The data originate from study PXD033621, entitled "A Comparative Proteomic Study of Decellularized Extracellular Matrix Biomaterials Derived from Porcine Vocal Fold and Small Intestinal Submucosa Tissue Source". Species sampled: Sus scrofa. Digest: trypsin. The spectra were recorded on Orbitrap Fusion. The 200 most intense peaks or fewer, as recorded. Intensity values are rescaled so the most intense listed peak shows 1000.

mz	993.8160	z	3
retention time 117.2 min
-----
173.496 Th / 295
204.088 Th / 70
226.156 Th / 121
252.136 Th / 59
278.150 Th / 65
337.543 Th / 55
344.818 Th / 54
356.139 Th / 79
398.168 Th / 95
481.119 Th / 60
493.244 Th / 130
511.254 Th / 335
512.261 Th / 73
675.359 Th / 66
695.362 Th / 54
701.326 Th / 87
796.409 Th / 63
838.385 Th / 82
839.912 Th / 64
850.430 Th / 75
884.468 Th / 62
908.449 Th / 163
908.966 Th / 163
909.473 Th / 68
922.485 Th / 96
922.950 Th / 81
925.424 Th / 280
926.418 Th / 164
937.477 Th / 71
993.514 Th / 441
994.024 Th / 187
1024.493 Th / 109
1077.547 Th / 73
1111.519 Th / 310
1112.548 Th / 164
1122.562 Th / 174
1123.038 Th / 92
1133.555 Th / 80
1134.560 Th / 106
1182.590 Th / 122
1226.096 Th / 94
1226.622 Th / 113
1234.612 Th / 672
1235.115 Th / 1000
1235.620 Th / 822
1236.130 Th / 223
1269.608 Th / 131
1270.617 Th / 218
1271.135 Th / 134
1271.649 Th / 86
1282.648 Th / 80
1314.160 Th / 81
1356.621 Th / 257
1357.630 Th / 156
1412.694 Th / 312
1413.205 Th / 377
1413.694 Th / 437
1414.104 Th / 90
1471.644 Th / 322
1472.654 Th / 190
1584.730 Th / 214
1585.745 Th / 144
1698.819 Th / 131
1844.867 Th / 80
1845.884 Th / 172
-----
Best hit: GPPTSAPQGDLLFLLDSSASVSHYEFSR picked at isotope +1
Certainty: 50%
Could also be: GPPTSAPQ(deam)GDLLFLLDSSASVSHYEFSR (20%)
Either deamidation, or the instrument picked a heavier isotope.
Neutral mass: 2978.426 Da (M+1 peak)
Labelled peaks under the best match:
- y22(2+) 13C, 1235.115
- y22(2+) 13C2, 1235.620
- y22(2+), 1234.612
- y26(2+) 13C, 1413.205
- b6, 511.254
- y13, 1471.644
- y26(2+), 1412.694
- y9, 1111.519
- y7, 925.424
- y12, 1356.621
- y22(2+) 13C3, 1236.130
- y11 13C, 1270.617
- y14, 1584.730
- y13 13C, 1472.654
- y16 13C, 1845.884
- y12 13C, 1357.630
- y14 13C, 1585.745
- y11, 1269.608
- b6-H2O, 493.244
- y8, 1024.493
- b12, 1134.560
- internal PQGD, 398.168
- y22-NH3(2+), 1226.096
- y5, 701.326
- y6, 838.385
- y16(2+), 922.950
- y16, 1844.867
- b6 13C, 512.261
- b3, 252.136